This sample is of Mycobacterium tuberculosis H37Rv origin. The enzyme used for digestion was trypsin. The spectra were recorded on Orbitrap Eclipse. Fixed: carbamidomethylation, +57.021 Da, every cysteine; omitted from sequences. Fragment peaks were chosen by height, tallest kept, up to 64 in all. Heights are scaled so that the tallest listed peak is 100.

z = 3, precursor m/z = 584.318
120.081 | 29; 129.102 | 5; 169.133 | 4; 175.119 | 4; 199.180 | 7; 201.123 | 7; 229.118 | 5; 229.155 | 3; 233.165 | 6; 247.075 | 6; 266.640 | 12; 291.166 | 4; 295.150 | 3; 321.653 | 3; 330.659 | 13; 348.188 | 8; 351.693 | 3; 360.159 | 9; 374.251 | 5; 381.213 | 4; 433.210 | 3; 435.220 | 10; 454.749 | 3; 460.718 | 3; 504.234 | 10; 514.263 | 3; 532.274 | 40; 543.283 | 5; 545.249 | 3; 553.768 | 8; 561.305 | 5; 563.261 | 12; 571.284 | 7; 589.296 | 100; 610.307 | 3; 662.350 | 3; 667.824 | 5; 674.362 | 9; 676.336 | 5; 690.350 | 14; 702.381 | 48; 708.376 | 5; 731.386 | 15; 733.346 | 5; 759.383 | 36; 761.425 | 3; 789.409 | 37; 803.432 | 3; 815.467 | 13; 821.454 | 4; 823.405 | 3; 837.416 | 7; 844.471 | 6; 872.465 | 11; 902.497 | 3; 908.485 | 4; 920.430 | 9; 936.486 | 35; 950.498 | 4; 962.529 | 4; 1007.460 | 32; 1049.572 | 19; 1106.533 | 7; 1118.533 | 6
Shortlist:
  IDKGEFVFLIGPSGSGK - very strong
Modifications: none; Molecular formula: C81H127N19O24; Monoisotopic mass: 1749.9301 Da; Bond coverage: 11 of 16; Organism: Mycobacterium tuberculosis; Observed mass: 1749.932 Da; Residues whose order the peaks leave open: I1-D2, K3-E5, S15-K17
Peak annotations:
120.081 → imm(F)
129.102 → y1-H2O
201.123 → a2
229.118 → b2
266.640 → y6++
291.166 → y3
295.150 → y7++
348.188 → y4
351.693 → y8++
433.210 → int(GEFV)
435.220 → y5
514.263 → y6-H2O
532.274 → y6
543.283 → b5
571.284 → y7-H2O
589.296 → y7
662.350 → a6
690.350 → b6
702.381 → y8
761.425 → a7
789.409 → b7
815.467 → y9
908.485 → a8
936.486 → b8
962.529 → y10
1049.572 → b9
Probably mixed in: FRDGSPVIMDLVSMDNADAKR/4 at m/z 585.04, with y1 175.119, y3 374.251, b5 563.261, y6 674.362, b7 759.383, b8 872.465, y8 920.430, y9 1007.460, y10 1106.533, b10 1118.533